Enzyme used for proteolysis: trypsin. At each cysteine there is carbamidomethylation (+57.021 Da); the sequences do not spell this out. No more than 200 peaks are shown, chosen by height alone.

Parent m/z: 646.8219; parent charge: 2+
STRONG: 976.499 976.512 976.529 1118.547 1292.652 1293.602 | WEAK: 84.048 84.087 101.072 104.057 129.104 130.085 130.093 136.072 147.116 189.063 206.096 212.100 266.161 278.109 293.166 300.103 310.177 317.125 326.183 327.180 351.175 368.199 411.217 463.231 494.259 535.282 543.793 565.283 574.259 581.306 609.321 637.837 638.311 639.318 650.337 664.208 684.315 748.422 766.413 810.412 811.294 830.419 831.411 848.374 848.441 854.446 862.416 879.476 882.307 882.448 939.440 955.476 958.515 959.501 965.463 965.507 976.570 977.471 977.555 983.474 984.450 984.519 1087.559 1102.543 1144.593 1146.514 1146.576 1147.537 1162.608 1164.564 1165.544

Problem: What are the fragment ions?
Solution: 101.072 = immonium Q, 104.057 = a1, 129.104 = y1-18, 130.085 = y1-17, 147.116 = y1, 189.063 = b2, 300.103 = b3-17, 310.177 = y2, 317.125 = b3, 368.199 = PNR internal, 411.217 = y3, 494.259 = y4-18, 543.793 = y9-18^2, 581.306 = y10^2, 609.321 = y5, 637.837 = precursor-18^2, 638.311 = precursor-17^2, 684.315 = b6, 748.422 = y6-17, 862.416 = y7-17, 879.476 = y7, 882.448 = b8, 955.476 = a9, 958.515 = y8-18, 959.501 = y8-17, 965.463 = b9-18, 976.529 = y8, 983.474 = b9, 1087.559 = y9-17, 1118.547 = a10, 1144.593 = y10-17, 1146.514 = b10, 1292.652 = precursor

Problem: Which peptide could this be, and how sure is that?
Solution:
1. MGQPNRPTTYK [almost certain, 99%]

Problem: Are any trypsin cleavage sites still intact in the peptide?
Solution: No site was missed.

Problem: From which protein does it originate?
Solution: NAD(P)/FAD-dependent oxidoreductase (RGC53_06330, A0AAW8XE08, Helicobacter pylori), residues 133 to 143; it is shared, with other genes numbering 5.

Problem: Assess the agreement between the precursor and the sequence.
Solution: Taking 646.8244 as the calculated m/z, the error equals -3.9 ppm.

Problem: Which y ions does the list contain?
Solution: y1, y2, y3, y5, y7, y8 and y10.